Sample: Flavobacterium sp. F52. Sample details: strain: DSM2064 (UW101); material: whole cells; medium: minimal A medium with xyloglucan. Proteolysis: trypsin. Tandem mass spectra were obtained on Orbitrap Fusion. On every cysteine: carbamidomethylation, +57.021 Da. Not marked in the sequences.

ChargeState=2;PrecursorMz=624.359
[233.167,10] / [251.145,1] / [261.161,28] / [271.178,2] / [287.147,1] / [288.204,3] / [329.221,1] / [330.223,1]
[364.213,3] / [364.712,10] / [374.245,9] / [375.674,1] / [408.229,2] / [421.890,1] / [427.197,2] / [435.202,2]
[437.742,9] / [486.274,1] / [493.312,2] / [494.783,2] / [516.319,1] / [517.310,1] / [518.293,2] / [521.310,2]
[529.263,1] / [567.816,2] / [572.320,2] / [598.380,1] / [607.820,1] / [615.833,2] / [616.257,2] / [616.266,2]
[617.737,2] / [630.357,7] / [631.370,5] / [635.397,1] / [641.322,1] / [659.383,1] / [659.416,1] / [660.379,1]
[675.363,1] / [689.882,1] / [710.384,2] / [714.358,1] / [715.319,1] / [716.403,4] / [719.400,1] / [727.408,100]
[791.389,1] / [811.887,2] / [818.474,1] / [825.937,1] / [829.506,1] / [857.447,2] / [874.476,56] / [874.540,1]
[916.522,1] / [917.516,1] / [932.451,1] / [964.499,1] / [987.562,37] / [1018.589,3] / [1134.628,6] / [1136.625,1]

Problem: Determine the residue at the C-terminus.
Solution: Arginine, symbol R.

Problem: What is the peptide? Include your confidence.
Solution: IFIFPNVELR (99%)

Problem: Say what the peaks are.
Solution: y6 = 727.408, y7 = 874.476, y8 = 987.562, b2 = 261.161, a2 = 233.167, b3 = 374.245, y7 2+ = 437.742, y5 = 630.357, y9 = 1134.628, y6 2+ = 364.213, y2 = 288.204, b4 = 521.310, y9 2+ = 567.816, y2-NH3 = 271.178, int(FIF) = 408.229, y6-NH3 = 710.384, y7-NH3 = 857.447, y4 = 516.319

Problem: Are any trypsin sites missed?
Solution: None.